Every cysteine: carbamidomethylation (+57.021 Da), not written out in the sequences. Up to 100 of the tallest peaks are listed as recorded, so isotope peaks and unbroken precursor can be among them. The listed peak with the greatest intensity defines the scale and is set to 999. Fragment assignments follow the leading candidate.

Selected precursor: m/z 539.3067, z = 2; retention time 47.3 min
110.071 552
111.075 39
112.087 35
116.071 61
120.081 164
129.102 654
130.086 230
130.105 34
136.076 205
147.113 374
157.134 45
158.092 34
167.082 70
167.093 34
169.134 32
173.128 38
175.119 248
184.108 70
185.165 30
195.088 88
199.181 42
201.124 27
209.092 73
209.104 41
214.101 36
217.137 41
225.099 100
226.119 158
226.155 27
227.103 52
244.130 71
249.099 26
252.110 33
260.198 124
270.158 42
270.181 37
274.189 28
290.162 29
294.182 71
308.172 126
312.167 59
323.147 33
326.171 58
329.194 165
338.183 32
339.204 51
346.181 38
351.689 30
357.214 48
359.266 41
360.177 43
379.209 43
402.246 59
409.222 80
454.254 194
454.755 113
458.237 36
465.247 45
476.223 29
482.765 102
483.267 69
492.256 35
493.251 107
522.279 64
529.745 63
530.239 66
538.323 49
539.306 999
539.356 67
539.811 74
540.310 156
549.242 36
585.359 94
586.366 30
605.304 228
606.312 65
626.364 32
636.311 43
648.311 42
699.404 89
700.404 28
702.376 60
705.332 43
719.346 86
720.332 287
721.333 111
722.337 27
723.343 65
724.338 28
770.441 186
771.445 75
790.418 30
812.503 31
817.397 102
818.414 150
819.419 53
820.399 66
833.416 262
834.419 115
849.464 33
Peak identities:
ion	m/z
y(1) +K	147.113
y(2) +L	260.198
y(3) +V	359.266
y(5) +PE	585.359
y(6) +N	699.404
y(7) +A	770.441
y(8)^2 +H	454.254
y(9)^2 +G	482.765
b(3) +LGH	308.172
b(4) +A	379.209
b(5) +N	493.251
b(7) +PE	719.346
b(7)^2	360.177
b(8) +V	818.414
y(1)-18	129.102
y(1)-17	130.086
b(3)-18	290.162
b(5)-17	476.223
a(8)	790.418
p^2	539.306
internal HAN	323.147
internal PEV	326.171
H immonium	110.071
H immonium 13C	111.075
y(1)-18 13C	130.105
y(8)^2 13C	454.755
y(9)^2 13C	483.267
p^2 13C	539.811
y(5) 13C	586.366
y(6) 13C	700.404
y(7) 13C	771.445
b(8) 13C	819.419
Candidate: LGHANPEVLK (confidence 99%)
Modified residues: none; Calculated monoisotopic mass: 1076.5978 Da; Bonds covered: 8 of 9; Taxon: Dehalobacter restrictus

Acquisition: Origin (species): Dehalobacter restrictus. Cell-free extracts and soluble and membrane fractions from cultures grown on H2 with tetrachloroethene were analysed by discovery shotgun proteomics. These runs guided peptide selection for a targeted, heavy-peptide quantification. The proteins underwent trypsin digestion. The peptide ions were fragmented by HCD; the mass spectrometer was Orbitrap Exploris 480.